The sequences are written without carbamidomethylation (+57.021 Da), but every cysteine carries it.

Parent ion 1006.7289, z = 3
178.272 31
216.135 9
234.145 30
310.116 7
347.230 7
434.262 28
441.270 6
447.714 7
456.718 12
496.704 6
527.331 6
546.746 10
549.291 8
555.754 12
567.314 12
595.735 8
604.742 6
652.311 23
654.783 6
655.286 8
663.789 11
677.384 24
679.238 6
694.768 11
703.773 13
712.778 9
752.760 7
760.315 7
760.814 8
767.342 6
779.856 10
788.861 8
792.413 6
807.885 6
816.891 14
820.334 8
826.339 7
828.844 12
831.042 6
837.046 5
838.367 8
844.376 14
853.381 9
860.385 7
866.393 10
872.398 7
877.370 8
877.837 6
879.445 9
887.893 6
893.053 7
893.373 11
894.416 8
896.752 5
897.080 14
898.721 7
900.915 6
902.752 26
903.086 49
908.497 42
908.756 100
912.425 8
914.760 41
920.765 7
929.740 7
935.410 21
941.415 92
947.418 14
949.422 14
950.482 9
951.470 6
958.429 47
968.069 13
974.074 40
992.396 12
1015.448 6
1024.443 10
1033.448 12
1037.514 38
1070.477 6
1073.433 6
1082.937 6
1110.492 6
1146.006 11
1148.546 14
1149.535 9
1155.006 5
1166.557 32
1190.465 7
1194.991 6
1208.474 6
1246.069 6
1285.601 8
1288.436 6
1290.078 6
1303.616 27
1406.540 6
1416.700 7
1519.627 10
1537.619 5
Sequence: RQRGS[Phospho]ET[Phospho]DTDS[Phospho]EIHESASDKDSLSK
Conf.: low
Not ruled out: RQRGS[Phospho]ETDT[Phospho]DS[Phospho]EIHESASDKDSLSK (low); RQRGSET[Phospho]DT[Phospho]DS[Phospho]EIHESASDKDSLSK (very low)
Same sequence; the site is what is uncertain.
Measured neutral mass: 3017.165 Da
Matched peaks for the leading candidate: parent-H3PO4 3+ (974.074), y10 (1037.514), y11 (1166.557), y2 (234.145), y4 (434.262), y12 (1303.616), y6 (677.384), y12 2+ (652.311), y11-H2O (1148.546), b8-H3PO4 (992.396), b5-H3PO4 (567.314), y9 (950.482), y11-NH3 (1149.535), y2-H2O (216.135), y8 (879.445), y12-H2O (1285.601), b7-H3PO4 (877.370), y5 (549.291), y3 (347.230), b12-H3PO4 2+ (752.760), y13 (1416.700), b10-H3PO4 2+ (604.742), y7 (792.413), y15-H3PO4 2+ (807.885), b14-H3PO4 2+ (877.837), b3 (441.270), y9 isotope (951.470), b10-H3PO4 (1208.474), b10-H2O (1288.436), b8-H3PO4 2+ (496.704)

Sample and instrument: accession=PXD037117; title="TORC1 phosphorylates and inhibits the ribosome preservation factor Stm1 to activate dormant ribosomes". Species listed for the study: Saccharomyces cerevisiae and Homo sapiens. Conditions of this sample: extract: phosphopeptides (Fe(III)-IMAC enrichment). The instrument used was Orbitrap Fusion Lumos.